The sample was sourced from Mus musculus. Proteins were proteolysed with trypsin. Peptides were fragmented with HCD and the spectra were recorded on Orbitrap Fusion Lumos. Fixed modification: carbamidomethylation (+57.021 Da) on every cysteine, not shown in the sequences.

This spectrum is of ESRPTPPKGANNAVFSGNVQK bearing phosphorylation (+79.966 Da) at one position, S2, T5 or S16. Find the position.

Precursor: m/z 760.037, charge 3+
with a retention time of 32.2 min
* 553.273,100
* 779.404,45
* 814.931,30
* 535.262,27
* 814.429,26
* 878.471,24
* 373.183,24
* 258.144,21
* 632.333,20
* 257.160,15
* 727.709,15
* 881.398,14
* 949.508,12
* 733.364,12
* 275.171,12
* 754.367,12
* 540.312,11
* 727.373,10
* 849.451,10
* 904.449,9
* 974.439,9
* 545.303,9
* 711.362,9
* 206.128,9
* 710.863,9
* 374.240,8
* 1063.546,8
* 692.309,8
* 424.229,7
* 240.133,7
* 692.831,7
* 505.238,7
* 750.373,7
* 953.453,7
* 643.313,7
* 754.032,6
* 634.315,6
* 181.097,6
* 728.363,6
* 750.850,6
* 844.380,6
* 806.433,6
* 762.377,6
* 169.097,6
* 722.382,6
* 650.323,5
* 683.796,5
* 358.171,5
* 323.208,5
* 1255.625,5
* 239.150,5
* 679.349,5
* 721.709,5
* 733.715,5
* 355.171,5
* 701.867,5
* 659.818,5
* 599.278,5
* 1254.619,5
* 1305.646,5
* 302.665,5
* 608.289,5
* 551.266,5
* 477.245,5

Answer: T5 (ESRPT[Phospho]PPKGANNAVFSGNVQK). Checked against b3 at 373.183 and y18++ at 953.453: T5 fits, no fit for S2. Checked against y7 at 779.404, y16++ at 814.429 and y8 at 878.471: T5 fits, no fit for S16.

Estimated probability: 0.98
Peak labels:
y2-H2O 257.16
y2-NH3 258.14
y2 275.17
internal PPK 323.21
b3-H2O 355.17
internal SGNV 358.17
b3 373.18
y3 374.24
y5 545.30
b5-H3PO4 553.27
b11-H2O++ 599.28
y6 632.33
b6-H3PO4 650.32
b13-NH3++ 692.31
precursor-H3PO4+++ 727.37
precursor-H3PO4+++ isotope 727.71
precursor-H2O+++ 754.03
precursor-NH3+++ 754.37
y7-NH3 762.38
y7 779.40
y16++ 814.43
y16++ isotope 814.93
y8 878.47
y9 949.51
y18++ 953.45
y10 1063.55
y13 1305.65